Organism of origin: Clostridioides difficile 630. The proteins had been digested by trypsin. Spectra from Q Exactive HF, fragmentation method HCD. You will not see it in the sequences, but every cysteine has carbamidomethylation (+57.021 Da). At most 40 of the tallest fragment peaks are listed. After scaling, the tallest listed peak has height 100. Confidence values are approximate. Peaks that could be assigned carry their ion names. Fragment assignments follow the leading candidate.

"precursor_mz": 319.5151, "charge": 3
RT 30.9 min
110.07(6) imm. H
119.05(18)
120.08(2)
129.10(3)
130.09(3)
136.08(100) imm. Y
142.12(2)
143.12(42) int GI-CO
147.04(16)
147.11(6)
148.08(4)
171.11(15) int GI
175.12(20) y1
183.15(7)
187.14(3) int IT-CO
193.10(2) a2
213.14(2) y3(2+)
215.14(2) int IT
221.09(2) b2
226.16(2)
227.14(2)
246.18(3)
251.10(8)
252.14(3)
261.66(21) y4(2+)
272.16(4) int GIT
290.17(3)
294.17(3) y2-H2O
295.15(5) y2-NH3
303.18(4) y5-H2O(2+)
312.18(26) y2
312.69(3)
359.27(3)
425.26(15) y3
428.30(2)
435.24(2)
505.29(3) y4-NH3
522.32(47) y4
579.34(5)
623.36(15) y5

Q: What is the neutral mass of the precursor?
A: 955.523 Da; that is (m/z − 1.00728) times 3.

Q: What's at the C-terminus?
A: That is arginine (R).

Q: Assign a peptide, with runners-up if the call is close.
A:
1) YGITPIHR [almost certain, 99%]

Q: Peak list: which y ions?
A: y1, y2, y3, y4 and y5.